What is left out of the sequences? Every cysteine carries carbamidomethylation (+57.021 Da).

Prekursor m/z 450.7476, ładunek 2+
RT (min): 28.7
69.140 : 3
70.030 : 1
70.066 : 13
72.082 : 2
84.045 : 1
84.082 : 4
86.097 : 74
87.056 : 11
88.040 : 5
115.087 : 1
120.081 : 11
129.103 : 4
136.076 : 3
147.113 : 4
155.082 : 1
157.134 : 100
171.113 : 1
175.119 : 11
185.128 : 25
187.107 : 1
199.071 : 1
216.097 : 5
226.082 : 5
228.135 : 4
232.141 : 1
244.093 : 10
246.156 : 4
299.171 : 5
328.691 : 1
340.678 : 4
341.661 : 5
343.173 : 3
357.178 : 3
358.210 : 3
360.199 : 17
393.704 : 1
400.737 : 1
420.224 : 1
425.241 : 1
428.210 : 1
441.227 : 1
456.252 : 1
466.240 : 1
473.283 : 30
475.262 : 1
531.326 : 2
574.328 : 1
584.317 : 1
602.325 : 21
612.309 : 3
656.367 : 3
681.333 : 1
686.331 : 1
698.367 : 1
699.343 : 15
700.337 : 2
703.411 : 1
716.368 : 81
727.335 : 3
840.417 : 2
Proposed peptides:
- ALNELNAR - 99%
PTMs: none
Molecular formula: C37H65N13O13
Calculated monoisotopic mass: 899.4825 Da
Error: -2.0 ppm
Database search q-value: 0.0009
Measured neutral mass: 899.481 Da
Residues whose order the peaks leave open: A1-L2
Peak identities:
69.140 : 3 [none]
70.030 : 1 [none]
70.066 : 13 [none]
72.082 : 2 [none]
84.045 : 1 [Imm-E-H2O]
84.082 : 4 [none]
86.097 : 74 [Imm-L/I]
87.056 : 11 [Imm-N]
88.040 : 5 [none]
115.087 : 1 [none]
120.081 : 11 [none]
129.103 : 4 [none]
136.076 : 3 [none]
147.113 : 4 [none]
155.082 : 1 [none]
157.134 : 100 [a2]
171.113 : 1 [none]
175.119 : 11 [y1]
185.128 : 25 [b2]
187.107 : 1 [none]
199.071 : 1 [none]
216.097 : 5 [NE-CO internal]
226.082 : 5 [NE-H2O internal]
228.135 : 4 [LN internal]
232.141 : 1 [none]
244.093 : 10 [NE internal]
246.156 : 4 [y2]
299.171 : 5 [b3]
328.691 : 1 [none]
340.678 : 4 [none]
341.661 : 5 [none]
343.173 : 3 [y3-NH3]
357.178 : 3 [LNE internal]
358.210 : 3 [none]
360.199 : 17 [y3]
393.704 : 1 [none]
400.737 : 1 [none]
420.224 : 1 [none]
425.241 : 1 [none]
428.210 : 1 [b4]
441.227 : 1 [none]
456.252 : 1 [y4-NH3]
466.240 : 1 [none]
473.283 : 30 [y4]
475.262 : 1 [none]
531.326 : 2 [none]
574.328 : 1 [none]
584.317 : 1 [y5-H2O]
602.325 : 21 [y5]
612.309 : 3 [none]
656.367 : 3 [none]
681.333 : 1 [none]
686.331 : 1 [none]
698.367 : 1 [none]
699.343 : 15 [y6-NH3]
700.337 : 2 [none]
703.411 : 1 [none]
716.368 : 81 [y6]
727.335 : 3 [none]
840.417 : 2 [none]

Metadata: Sample source (organism): Methylocystis hydrogenophila. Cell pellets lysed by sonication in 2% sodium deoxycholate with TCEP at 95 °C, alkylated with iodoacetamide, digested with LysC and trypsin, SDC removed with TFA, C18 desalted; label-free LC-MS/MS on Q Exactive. The sample: strain: SC2; material: cells. Enzyme: trypsin. The measurements were made on Q Exactive.